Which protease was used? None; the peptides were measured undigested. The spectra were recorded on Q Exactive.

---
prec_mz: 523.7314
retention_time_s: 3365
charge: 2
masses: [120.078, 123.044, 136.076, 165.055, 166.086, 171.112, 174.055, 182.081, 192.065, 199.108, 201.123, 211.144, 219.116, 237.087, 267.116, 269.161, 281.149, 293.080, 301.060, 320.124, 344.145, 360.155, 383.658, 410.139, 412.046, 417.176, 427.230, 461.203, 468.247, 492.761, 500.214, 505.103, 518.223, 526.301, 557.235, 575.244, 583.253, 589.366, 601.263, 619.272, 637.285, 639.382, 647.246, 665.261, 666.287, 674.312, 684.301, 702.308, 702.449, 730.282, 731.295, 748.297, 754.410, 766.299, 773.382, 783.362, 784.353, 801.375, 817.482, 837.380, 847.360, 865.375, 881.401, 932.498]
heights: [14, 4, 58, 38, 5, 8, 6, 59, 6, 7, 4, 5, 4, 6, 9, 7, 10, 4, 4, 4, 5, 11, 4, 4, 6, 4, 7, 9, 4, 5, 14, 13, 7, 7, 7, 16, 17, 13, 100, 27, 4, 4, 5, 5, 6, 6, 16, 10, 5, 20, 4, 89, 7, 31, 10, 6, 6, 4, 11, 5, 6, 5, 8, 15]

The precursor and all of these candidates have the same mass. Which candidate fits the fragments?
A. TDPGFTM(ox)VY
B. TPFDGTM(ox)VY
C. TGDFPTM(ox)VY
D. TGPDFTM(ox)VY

TPFDGTM(ox)VY, option B.

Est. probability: 99%
Ion assignments: 136.076 -> imm(Y) | 171.112 -> a2 | 182.081 -> y1 | 199.108 -> b2 | 281.149 -> y2 | 320.124 -> FDG internal | 360.155 -> PFD internal | 417.176 -> PFDG internal | 461.203 -> b4 | 500.214 -> b5-H2O | 518.223 -> b5 | 601.263 -> b6-H2O | 619.272 -> b6 | 637.285 -> y6-CH4SO | 665.261 -> PFDGTM(ox) internal | 702.308 -> b7-CH4SO | 748.297 -> b7-H2O | 766.299 -> b7 | 784.353 -> y7-CH4SO | 801.375 -> b8-CH4SO | 837.380 -> a8 | 847.360 -> b8-H2O | 865.375 -> b8 | 881.401 -> y8-CH4SO